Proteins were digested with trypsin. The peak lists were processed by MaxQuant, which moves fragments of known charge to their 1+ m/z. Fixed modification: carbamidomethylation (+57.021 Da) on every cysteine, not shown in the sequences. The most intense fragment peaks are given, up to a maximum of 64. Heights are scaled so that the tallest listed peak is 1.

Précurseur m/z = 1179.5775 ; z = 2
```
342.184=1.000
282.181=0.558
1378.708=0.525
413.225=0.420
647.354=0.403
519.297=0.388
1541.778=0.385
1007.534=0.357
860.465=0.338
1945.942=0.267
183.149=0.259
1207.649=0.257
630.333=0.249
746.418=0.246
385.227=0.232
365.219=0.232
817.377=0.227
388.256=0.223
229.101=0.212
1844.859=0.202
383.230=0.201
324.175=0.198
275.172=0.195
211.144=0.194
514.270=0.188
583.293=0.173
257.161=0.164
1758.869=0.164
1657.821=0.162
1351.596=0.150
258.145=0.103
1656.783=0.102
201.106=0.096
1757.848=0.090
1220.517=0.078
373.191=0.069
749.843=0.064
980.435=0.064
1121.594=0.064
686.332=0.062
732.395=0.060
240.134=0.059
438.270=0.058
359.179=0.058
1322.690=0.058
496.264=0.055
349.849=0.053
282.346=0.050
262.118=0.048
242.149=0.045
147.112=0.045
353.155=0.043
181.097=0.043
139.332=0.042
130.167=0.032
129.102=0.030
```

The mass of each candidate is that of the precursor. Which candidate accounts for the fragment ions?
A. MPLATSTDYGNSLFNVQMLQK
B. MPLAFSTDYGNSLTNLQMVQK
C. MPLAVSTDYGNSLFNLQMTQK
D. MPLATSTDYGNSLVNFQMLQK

(A)

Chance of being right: 0.99
Marked peaks: y1-H2O 129.102; y1 147.112; internal-PL-CO 183.149; a2 201.106; internal-PL 211.144; b2 229.101; internal-LQ 242.149; y2-H2O 257.161; y2-NH3 258.145; internal-FN 262.118; y2 275.172; internal-PLA 282.181; b3-H2O 324.175; b3 342.184; internal-QML 373.191; internal-PLAT 383.230; a4 385.227; y3 388.256; b4 413.225; b5-H2O 496.264; b5 514.270; y4 519.297; b6-H2O 583.293; y5-NH3 630.333; y5 647.354; y6 746.418; b8 817.377; y7 860.465; b9 980.435; y8 1007.534; y10 1207.649; b12-H2O 1220.517; b13 1351.596; y12 1378.708; y13 1541.778; y14 1656.783; y15 1757.848; y16 1844.859; y17 1945.942